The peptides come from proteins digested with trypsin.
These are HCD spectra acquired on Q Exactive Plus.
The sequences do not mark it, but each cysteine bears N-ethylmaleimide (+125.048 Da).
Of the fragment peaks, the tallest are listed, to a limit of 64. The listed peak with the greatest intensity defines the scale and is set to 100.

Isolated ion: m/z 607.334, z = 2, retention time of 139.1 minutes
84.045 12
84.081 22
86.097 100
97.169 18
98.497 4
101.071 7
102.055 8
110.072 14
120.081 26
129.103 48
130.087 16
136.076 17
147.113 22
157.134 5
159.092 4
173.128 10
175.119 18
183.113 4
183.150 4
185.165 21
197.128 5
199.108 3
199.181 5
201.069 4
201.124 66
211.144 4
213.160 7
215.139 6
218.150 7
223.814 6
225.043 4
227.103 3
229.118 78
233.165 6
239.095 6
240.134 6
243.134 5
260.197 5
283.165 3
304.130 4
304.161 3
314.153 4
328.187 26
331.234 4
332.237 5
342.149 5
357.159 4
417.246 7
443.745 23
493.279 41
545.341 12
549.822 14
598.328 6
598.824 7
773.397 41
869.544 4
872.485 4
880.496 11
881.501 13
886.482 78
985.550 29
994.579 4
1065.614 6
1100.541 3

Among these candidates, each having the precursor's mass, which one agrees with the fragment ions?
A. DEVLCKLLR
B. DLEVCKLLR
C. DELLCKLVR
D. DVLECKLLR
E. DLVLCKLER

E, i.e. DLVLCKLER. Matched b and y ions: 2 for A, 5 for B, 2 for C, 5 for D and 12 for E.

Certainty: almost certain, 99%
Peak annotations: 175.119: y1, 304.161: y2, 417.246: y3, 545.341: y4, 773.397: y5, 886.482: y6, 443.745: y6^2+, 985.550: y7, 493.279: y7^2+, 549.822: y8^2+, 229.118: b2, 328.187: b3, 201.124: a2, 598.328: precursor-18^2+, 598.824: precursor-17^2+, 185.165: int LV-28, 213.160: int LV, 215.139: int LE-28, 243.134: int LE, 314.153: int LC-28, 342.149: int LC, 357.159: int CK, 84.045: immonium E-18, 84.081: immonium K-17, 86.097: immonium L/I, 102.055: immonium E